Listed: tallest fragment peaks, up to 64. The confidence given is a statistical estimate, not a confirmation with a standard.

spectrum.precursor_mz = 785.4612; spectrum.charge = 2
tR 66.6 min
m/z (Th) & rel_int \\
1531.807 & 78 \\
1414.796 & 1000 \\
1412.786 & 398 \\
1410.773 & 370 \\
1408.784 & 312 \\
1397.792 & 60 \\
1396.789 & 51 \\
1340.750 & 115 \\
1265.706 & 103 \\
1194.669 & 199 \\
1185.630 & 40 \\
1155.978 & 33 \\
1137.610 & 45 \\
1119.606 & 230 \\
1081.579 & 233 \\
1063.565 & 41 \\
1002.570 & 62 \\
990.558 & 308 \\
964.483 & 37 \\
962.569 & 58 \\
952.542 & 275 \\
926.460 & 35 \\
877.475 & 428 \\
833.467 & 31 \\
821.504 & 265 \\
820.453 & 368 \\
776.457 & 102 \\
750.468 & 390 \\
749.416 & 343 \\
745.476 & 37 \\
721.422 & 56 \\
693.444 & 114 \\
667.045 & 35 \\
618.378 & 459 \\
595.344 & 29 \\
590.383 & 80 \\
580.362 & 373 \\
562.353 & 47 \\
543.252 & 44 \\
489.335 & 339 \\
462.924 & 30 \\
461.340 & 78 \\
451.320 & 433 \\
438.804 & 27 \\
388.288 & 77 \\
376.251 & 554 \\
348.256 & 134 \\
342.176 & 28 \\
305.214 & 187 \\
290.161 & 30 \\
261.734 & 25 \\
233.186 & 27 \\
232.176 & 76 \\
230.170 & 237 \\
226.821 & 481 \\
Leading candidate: (tmtpro)-AIEMAGIEK(tmtpro), 99%
Mods: a TMTpro tag on the N-terminus and a TMTpro tag on K9
Elemental formula: C57[13C]14H122N12[15N]4O20S
Calculated monoisotopic mass: 1568.9093 Da
Bond coverage: 8 of 8
Observed mass: 1568.908 Da
Peak annotations: 305.214 tag ion, 348.256 a1, 376.251 b1, 451.320 y1, 461.340 a2, 489.335 b2, 562.353 y2-H2O, 580.362 y2, 590.383 a3, 618.378 b3, 693.444 y3, 721.422 a4, 749.416 b4, 750.468 y4, 776.457 precursor-H2O 2+, 820.453 b5, 821.504 y5, 877.475 b6, 952.542 y6, 962.569 a7, 990.558 b7, 1081.579 y7, 1119.606 b8, 1194.669 y8

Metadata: For digestion, trypsin was used. Instrument for these spectra: Orbitrap Fusion Lumos.